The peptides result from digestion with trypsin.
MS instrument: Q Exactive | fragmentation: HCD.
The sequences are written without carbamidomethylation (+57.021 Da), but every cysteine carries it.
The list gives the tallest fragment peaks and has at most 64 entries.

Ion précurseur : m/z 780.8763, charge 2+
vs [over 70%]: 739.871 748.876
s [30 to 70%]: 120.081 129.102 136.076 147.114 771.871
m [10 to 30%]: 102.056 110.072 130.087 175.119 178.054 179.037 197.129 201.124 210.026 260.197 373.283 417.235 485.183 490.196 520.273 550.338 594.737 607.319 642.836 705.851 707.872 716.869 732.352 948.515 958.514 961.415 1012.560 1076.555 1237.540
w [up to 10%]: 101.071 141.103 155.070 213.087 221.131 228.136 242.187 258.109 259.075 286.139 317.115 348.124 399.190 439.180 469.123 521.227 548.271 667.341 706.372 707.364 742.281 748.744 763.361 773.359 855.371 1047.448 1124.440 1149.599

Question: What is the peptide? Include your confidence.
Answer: EM(ox)AHQELGM(ox)ELLK - almost certain, 99%

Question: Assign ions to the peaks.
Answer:
m/z 147.114: y1+ +K
m/z 260.197: y2+ +L
m/z 373.283: y3+ +L
m/z 948.515: y8+
m/z 1076.555: y9+ +Q
m/z 607.319: y10++ +H
m/z 642.836: y11++ +A
m/z 348.124: b3+ +EM(ox)A
m/z 485.183: b4+ +H
m/z 742.281: b6+ +QE
m/z 855.371: b7+ +L
m/z 594.737: b10++ +GM(ox)E
m/z 129.102: y1-H2O+
m/z 130.087: y1-NH3+
m/z 242.187: y2-H2O+
m/z 213.087: b2-CH4SO+
m/z 259.075: b2-H2O+
m/z 102.056: a1+
m/z 748.876: parent-CH4SO++
m/z 771.871: parent-H2O++
m/z 101.071: immonium Q
m/z 110.072: immonium H

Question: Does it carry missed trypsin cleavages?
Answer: Missed cleavages: none.

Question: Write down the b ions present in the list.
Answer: b3, b4, b6, b7 and b10.

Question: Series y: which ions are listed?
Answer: y1, y2, y3, y8, y9, y10 and y11.